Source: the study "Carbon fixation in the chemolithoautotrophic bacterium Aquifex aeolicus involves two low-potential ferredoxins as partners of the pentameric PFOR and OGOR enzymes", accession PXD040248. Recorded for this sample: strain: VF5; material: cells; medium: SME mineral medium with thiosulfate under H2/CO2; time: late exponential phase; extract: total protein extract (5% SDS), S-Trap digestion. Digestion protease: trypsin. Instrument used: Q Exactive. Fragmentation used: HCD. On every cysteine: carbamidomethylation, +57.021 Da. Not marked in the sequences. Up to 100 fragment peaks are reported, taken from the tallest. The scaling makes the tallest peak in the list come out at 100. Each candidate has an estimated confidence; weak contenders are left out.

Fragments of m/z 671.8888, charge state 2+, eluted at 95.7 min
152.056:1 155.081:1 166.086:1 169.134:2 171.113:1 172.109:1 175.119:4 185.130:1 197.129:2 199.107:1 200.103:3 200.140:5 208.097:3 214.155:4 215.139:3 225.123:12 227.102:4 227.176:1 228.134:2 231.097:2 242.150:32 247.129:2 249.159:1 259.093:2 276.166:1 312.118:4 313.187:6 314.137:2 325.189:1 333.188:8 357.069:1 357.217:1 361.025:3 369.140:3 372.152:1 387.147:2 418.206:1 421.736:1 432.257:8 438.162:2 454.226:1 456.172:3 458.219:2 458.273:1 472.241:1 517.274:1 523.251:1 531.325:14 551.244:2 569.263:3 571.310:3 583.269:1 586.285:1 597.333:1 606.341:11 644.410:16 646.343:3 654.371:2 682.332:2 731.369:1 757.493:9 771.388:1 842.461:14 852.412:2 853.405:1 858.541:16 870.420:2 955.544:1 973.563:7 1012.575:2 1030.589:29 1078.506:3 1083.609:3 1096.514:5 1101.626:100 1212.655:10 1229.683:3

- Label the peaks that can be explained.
  175.119 y1+ +R, 276.166 y2+ +T, 333.188 y3+ +G, 432.257 y4+ +V, 531.325 y5+ +V, 644.410 y6+ +I, 757.493 y7+ +L, 858.541 y8+ +T, 973.563 y9+ +D, 1030.589 y10+ +G, 1101.626 y11+ +A, 1229.683 y12+ +Q, 242.150 b2+ +IQ, 313.187 b3+ +A, 586.285 b6+ +GDT, 1012.575 y10-H2O+, 1083.609 y11-H2O+, 1212.655 y12-NH3+, 606.341 y12-H2O++, 225.123 b2-NH3+, 214.155 a2+, 172.109 int. QA-CO, 197.129 int. TL-H2O, 200.103 int. QA, 215.139 int. TL, 227.176 int. LI, 372.152 int. QAGD

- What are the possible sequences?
  IQAGDTLIVVGTR - 0.99

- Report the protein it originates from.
  RCK C-terminal domain-containing protein (aq_2028, O67822), residues 142 to 154.